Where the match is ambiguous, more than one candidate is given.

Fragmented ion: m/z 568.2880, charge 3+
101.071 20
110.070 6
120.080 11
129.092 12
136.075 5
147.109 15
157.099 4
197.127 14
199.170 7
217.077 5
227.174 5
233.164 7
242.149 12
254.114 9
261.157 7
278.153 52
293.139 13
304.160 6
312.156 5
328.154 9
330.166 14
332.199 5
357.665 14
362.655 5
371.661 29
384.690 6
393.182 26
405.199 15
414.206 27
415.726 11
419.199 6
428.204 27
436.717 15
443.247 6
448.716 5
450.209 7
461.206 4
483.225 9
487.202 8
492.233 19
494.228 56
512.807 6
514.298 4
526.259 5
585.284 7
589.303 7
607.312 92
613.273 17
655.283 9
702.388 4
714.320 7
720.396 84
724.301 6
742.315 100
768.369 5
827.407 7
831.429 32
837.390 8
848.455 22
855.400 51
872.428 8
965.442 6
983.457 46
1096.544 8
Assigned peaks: 278.15 (y2 +MK), 494.23 (y4 +TD), 607.31 (y5 +L), 304.16 (y5++), 720.40 (y6 +I), 848.46 (y7 +Q), 450.21 (b5), 613.27 (b6 +Y), 742.32 (b7 +E), 371.66 (b7++), 855.40 (b8 +L), 428.20 (b8++), 983.46 (b9 +Q), 492.23 (b9++), 1096.54 (b10 +I), 589.30 (y5-H2O), 702.39 (y6-H2O), 831.43 (y7-NH3), 415.73 (y7-H2O++), 724.30 (b7-H2O), 362.66 (b7-H2O++), 837.39 (b8-H2O), 419.20 (b8-H2O++), 965.44 (b9-H2O), 483.23 (b9-H2O++), 157.10 (a2), 714.32 (a7), 827.41 (a8), 227.17 (int IL), 242.15 (int LQ), 312.16 (int LTD-H2O), 330.17 (int LTD), 443.25 (int ILTD), 461.21 (int LTDM), 655.28 (int PAHGYE), 101.07 (immonium Q), 110.07 (immonium H), 136.08 (immonium Y)
Candidate: SPAHGYELQILTDMK - very strong, 99%
PTMs: none; Formula: C75H119N19O24S; Theoretical neutral mass: 1701.8396 Da; Share of listed intensity explained: 76%; Backbone bonds with an ion: 8 of 14; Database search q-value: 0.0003; Organism: Heligmosomoides polygyrus; Neutral mass: 1701.842 Da

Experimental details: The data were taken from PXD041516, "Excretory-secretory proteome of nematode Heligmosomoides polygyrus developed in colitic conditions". The sample material stems from Heligmosomoides polygyrus bakeri. Recorded for this sample: material: excretory-secretory products; time: L4 stage (6 days post infection). The enzyme used for digestion was trypsin. MS/MS acquired on LTQ Orbitrap Elite.